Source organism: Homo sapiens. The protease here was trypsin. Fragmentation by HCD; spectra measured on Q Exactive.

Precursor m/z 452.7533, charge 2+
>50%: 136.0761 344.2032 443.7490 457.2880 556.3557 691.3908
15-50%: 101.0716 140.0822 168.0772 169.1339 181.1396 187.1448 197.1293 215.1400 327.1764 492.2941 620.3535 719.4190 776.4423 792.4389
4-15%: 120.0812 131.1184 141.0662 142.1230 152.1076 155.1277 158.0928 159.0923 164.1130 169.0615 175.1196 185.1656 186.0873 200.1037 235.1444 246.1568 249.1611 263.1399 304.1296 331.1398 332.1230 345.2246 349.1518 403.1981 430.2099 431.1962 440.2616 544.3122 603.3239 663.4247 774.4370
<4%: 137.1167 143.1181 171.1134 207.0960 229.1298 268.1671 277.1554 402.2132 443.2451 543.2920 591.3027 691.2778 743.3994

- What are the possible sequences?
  {"QGYVIYR[Label:13C(6)]": "99%"}

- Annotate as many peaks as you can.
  [(101.0716, "a1"), (136.0761, "Imm-Y"), (158.0928, "a2"), (164.1130, "y1-NH3"), (168.0772, "b2-H2O"), (169.0615, "b2-NH3"), (181.1396, "y1"), (186.0873, "b2"), (235.1444, "YV-CO internal"), (249.1611, "IY-CO internal"), (263.1399, "YV internal"), (277.1554, "IY internal"), (327.1764, "y2-NH3"), (331.1398, "b3-H2O"), (332.1230, "b3-NH3"), (344.2032, "y2"), (349.1518, "b3"), (430.2099, "b4-H2O"), (431.1962, "b4-NH3"), (440.2616, "y3-NH3"), (443.7490, "p-H2O^2"), (457.2880, "y3"), (543.2920, "b5-H2O"), (556.3557, "y4"), (719.4190, "y5"), (776.4423, "y6")]

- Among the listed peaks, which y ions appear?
  y1, y2, y3, y4, y5 and y6.

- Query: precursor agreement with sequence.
  theoretical_mz=452.7528; error=+1.2 ppm.

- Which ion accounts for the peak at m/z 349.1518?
  The ion b3 accounts for m/z 349.1518: the first 3 residues (QGY), charge 1+.

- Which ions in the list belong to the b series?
  b2 and b3.